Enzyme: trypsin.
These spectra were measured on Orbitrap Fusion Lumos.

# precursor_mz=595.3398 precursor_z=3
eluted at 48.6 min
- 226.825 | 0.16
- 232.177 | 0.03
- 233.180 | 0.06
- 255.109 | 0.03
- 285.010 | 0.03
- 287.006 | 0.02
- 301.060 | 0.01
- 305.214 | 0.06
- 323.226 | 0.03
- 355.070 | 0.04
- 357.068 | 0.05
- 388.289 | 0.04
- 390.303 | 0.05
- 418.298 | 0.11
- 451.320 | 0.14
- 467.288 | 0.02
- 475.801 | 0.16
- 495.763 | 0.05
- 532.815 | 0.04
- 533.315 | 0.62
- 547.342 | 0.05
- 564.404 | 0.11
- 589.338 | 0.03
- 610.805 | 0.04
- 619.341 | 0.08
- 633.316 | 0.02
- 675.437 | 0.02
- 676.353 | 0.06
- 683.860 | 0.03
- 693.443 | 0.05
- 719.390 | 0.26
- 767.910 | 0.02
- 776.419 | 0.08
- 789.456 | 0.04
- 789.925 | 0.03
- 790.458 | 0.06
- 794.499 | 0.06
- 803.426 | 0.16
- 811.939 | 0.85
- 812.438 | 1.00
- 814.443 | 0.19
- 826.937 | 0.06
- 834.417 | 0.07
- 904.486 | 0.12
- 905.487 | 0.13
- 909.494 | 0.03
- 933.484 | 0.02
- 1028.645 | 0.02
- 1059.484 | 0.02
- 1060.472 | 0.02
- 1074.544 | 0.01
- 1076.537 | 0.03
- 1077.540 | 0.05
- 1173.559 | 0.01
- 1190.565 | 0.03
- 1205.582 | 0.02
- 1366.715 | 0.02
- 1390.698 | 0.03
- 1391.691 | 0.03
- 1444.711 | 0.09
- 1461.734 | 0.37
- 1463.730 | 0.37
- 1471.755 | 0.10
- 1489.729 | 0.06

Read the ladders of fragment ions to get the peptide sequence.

Precursor m/z 595.3398, charge 3+, neutral mass 1782.998 Da.

Here is the y series, read from the C-terminus and starting from water plus a proton (19.018):
y1 451.320: +432.302 = K(+304.21)
y2 564.404: +113.084 = L/I
y3 693.443: +129.039 = E
y4 794.499: +101.056 = T
y ion 1366.715: +572.216 = an open gap
What is left from the last y ion to MH+: 417.29 = L/I with the terminal +304.21

Series: b; read from: N-terminus; start: a proton (1.007):
b1 418.298: +417.291 = L/I with the terminal +304.21
b2 547.342: +129.044 = E
b4 719.390: +172.048 = maybe D + G; order not shown
b5 834.417: +115.027 = D

Across the two ladders, b 834.417 to the complement of y 794.499: 156.10 = R

These steps get as far as [TMTpro]-LE[gap 172.048]DRTELK[TMTpro], leaving the gaps open. Leu and Ile weigh the same, so both are written L.

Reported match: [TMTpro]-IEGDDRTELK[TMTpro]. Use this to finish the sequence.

Gap 172.048 -> GD (172.048)
Total: 1782.997 Da calculated, 1782.998 Da from the precursor.

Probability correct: 99%
Marked peaks: {"whole tag": 305.214, "a1": 390.303, "b1": 418.298, "y1": 451.320, "y5-NH3 2+": 467.288, "y5 2+": 475.801, "b6 2+": 495.763, "y6 2+": 533.315, "b2": 547.342, "y2": 564.404, "p-H2O 3+": 589.338, "b8 2+": 610.805, "y8 2+": 619.341, "y3-H2O": 675.437, "y9 2+": 683.860, "y3": 693.443, "b4": 719.390, "y4": 794.499, "b5": 834.417, "b7-NH3": 1074.544, "y9": 1366.715}